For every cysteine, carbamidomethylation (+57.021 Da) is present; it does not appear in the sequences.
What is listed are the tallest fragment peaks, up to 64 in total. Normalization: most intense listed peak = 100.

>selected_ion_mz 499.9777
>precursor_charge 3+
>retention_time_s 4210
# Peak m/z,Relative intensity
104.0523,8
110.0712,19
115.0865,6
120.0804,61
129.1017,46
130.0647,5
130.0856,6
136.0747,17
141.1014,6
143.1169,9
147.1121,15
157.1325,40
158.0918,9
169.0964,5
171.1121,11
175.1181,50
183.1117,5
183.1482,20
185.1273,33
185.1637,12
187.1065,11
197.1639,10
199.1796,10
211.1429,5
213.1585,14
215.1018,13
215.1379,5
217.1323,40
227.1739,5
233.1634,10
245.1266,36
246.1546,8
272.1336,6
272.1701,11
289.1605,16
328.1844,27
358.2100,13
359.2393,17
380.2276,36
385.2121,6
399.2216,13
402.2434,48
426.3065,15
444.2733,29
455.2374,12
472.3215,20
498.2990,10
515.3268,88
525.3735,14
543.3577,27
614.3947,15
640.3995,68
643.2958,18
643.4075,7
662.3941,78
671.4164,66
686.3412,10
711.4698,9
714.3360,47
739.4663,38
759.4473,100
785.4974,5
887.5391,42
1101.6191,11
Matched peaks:
  175.1181 y1 +R
  289.1605 y2 +N
  402.2434 y3 +L
  515.3268 y4 +L
  662.3941 y5 +F
  759.4473 y6 +P
  380.2276 y6++
  426.3065 b4
  525.3735 b5 +V
  640.3995 b6 +D
  739.4663 b7 +V
  158.0918 y1-NH3
  272.1336 y2-NH3
  498.2990 y4-NH3
  711.4698 a7
  157.1325 int LA-CO
  185.1273 int LA
  185.1637 int IV-CO
  187.1065 int VD-CO
  199.1796 int LL-CO
  213.1585 int IV
  215.1018 int VD
  217.1323 int PF-CO
  227.1739 int LL
  245.1266 int PF
  328.1844 int IVD
  358.2100 int PFL
  399.2216 int AIVD
  120.0804 immonium F
Interpretation: KLAIVDVPFLLNR (0.99)
Modified residues: none; Formula: C71H120N18O17; Share of listed intensity explained: 62%; Bonds covered: 9 of 12; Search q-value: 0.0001; Order not shown by the fragments: K1-I4
Likely interfering peptide: HFAVMGALGAALLAR, charge 3, m/z 499.95; its peaks: y2 246.1546, y3 359.2393, b4 455.2374, y4 472.3215, y5 543.3577, y6 614.3947, b6 643.2958, y7 671.4164, b7 714.3360

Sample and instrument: Sample source (organism): Moorella thermoacetica ATCC 39073. Experimental condition: strain: ATCC 39073; material: spores; treatment: sporulation at 55 °C; medium: meat liver agar; extract: total spore protein extract. The peptides come from proteins digested with trypsin. Measured on Exactive Plus (HCD).